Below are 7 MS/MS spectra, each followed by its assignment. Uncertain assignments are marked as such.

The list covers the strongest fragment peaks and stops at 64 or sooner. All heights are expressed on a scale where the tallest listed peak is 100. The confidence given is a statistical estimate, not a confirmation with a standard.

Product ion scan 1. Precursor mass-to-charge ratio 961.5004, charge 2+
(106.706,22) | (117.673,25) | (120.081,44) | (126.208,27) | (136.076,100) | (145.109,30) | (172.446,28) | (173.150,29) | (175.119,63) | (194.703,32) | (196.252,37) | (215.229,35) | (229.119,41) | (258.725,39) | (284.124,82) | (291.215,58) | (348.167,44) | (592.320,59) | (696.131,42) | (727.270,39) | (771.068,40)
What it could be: not identified

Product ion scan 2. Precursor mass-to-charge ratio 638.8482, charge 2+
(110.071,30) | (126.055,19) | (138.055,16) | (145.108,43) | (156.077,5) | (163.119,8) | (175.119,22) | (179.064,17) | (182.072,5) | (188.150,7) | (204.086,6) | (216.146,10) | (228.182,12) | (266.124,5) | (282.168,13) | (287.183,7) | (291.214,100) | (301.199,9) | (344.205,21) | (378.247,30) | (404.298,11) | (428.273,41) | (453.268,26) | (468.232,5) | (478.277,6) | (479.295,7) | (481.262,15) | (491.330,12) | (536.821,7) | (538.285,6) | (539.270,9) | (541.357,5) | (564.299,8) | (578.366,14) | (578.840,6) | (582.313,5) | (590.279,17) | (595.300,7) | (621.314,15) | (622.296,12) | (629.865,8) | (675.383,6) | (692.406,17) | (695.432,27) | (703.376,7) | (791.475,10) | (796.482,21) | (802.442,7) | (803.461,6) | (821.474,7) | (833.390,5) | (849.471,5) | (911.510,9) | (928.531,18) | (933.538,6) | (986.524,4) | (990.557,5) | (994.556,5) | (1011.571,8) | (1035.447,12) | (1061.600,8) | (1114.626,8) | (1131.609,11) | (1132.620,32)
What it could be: none found

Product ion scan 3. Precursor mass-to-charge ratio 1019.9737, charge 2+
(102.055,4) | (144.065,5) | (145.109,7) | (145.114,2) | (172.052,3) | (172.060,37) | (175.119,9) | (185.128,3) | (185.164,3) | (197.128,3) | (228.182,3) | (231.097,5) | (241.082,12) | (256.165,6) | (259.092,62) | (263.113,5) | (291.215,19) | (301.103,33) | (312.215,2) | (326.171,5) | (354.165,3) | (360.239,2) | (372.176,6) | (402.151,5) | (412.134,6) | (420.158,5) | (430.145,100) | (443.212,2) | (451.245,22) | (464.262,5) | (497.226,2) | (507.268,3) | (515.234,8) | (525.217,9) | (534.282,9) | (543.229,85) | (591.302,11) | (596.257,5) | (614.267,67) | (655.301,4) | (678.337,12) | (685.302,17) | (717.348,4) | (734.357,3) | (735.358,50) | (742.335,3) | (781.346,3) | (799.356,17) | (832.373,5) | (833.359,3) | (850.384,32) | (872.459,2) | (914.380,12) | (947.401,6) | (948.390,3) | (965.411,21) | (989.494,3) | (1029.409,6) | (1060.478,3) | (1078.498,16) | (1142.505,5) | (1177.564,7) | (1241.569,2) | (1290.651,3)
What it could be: unknown

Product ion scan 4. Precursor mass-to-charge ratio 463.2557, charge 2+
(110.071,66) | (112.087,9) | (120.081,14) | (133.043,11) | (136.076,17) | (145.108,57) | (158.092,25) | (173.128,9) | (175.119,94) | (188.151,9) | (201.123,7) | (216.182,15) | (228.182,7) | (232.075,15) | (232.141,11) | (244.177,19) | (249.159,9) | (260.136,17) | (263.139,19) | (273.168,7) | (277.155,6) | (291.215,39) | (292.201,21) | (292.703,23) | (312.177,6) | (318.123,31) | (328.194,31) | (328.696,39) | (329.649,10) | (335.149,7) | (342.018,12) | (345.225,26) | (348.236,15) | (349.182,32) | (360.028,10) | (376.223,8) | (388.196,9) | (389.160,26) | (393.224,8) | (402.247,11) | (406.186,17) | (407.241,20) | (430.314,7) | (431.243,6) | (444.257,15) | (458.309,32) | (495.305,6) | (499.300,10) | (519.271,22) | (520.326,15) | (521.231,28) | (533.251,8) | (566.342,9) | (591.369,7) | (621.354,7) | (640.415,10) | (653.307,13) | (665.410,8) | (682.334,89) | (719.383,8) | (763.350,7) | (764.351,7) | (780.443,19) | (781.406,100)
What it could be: no confident match

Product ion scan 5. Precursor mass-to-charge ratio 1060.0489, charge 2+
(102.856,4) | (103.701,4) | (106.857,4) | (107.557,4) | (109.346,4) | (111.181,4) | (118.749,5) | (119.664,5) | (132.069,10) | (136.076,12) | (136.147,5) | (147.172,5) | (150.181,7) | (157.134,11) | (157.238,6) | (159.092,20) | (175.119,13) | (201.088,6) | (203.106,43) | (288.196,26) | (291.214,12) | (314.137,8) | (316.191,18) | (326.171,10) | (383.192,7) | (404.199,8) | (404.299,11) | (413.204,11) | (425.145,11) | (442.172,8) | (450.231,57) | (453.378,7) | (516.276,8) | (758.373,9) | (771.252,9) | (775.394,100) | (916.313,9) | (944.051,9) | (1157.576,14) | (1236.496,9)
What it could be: no reliable match

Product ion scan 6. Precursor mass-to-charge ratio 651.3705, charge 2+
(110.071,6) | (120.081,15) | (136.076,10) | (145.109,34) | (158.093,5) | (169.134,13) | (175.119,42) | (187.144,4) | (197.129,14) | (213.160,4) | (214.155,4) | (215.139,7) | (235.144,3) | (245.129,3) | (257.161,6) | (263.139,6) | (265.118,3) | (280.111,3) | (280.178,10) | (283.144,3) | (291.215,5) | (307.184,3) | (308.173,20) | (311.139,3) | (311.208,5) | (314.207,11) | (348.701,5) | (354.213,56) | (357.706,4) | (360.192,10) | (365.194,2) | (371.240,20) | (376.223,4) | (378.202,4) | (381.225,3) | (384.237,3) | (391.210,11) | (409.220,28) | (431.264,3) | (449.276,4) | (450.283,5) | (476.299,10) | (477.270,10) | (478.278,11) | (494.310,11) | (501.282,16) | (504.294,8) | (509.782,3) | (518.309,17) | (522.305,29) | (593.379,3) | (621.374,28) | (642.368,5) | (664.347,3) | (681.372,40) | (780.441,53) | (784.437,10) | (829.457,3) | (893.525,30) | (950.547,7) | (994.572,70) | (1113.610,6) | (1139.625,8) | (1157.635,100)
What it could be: none found

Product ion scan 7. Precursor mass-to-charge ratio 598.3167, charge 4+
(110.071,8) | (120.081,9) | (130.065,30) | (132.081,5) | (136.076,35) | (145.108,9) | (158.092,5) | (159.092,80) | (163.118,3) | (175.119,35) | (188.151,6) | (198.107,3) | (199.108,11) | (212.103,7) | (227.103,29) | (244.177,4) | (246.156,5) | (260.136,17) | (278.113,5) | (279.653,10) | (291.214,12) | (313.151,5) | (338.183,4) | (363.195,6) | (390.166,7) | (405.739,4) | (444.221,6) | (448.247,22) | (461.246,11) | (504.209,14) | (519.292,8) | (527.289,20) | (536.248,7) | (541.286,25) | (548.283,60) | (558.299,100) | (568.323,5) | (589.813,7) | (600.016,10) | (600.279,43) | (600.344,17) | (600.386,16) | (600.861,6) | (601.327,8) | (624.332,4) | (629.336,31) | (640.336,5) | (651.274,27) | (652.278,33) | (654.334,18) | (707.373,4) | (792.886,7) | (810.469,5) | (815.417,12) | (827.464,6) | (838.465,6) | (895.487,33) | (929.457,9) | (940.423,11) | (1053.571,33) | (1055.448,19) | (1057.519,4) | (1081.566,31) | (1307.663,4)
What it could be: unidentified

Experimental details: The sample originates from Mus musculus. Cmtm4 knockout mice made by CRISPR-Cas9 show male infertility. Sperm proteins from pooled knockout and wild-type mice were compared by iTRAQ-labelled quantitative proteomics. The sample: material: sperm; itraq mix: Cmtm4 knockout and wild type. Protein cleavage by trypsin. Spectra from Q Exactive.